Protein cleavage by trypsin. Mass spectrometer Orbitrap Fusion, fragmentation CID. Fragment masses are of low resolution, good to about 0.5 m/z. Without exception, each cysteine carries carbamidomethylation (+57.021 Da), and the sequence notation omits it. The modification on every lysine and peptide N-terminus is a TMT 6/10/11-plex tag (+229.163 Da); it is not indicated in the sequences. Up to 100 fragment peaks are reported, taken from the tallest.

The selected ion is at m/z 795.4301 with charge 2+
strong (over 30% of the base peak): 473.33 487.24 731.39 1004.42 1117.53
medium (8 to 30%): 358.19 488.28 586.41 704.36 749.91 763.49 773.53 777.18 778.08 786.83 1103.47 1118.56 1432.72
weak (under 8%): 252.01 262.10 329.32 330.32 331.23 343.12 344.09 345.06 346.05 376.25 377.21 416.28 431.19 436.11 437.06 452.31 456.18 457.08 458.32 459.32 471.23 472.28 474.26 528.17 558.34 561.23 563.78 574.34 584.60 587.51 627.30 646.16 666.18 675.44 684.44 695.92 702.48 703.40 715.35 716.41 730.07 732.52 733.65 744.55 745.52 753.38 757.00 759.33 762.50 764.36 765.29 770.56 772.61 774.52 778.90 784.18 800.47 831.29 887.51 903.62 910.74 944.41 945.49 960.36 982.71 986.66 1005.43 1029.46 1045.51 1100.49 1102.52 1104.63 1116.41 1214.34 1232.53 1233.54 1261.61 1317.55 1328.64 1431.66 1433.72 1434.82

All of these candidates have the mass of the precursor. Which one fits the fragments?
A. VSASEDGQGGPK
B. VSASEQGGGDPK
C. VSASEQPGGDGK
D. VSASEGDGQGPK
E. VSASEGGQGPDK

B, i.e. VSASEQGGGDPK.

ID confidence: 99%
Ions assigned:
y_1+	376.25
y_2+	473.33
y_5+	702.48
y_6+	759.33
y_7+	887.51
y_9+	1103.47
y_11+	1261.61
b_1+	329.32
b_2+	416.28
b_3+	487.24
b_4+	574.34
b_5+	703.40
b_8+	945.49
b_10+	1117.53
y_1-H2O+	358.19
y_5-H2O+	684.44
b_10-NH3+	1100.49
a_3+	459.32
a_5+	675.44
y_2+ isotope	474.26
b_3+ isotope	488.28
y_9+ isotope	1104.63
b_10+ isotope	1118.56